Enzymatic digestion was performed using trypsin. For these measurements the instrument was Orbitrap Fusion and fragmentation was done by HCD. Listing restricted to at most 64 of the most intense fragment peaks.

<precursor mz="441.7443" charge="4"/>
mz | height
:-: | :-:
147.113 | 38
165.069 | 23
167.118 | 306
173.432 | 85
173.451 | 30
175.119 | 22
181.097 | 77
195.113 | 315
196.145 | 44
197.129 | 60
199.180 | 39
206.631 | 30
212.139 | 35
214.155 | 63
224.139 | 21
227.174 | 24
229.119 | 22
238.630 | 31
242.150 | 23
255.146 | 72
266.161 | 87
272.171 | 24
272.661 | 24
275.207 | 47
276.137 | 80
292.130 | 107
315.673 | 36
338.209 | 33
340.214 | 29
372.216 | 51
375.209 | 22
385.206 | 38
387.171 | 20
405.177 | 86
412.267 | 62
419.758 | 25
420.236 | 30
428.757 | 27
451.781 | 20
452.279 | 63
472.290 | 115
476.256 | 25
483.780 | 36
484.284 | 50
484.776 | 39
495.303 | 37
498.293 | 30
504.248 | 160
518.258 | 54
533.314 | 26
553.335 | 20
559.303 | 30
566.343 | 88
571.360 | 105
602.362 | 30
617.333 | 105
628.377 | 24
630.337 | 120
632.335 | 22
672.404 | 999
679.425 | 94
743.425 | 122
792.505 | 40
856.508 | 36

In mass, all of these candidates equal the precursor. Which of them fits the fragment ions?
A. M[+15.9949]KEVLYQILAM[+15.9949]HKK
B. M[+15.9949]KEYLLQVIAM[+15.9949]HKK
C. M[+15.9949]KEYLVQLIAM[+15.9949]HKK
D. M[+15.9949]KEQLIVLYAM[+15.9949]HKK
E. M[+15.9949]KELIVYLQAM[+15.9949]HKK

A - M[+15.9949]KEVLYQILAM[+15.9949]HKK. Matched b and y ions stand at 14 for A, 10 for B, 12 for C, 8 for D and 9 for E.

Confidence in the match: 0.99
Ion assignments:
* 147.113 = y1
* 275.207 = y2
* 412.267 = y3
* 559.303 = y4
* 630.337 = y5
* 315.673 = y5++
* 743.425 = y6
* 372.216 = y6++
* 856.508 = y7
* 428.757 = y7++
* 276.137 = b2
* 405.177 = b3
* 504.248 = b4
* 617.333 = b5
* 495.303 = y4-CH4SO
* 566.343 = y5-CH4SO
* 679.425 = y6-CH4SO
* 340.214 = y6-CH4SO++
* 792.505 = y7-CH4SO
* 212.139 = b2-CH4SO
* 387.171 = b3-H2O
* 553.335 = b5-CH4SO
* 476.256 = a4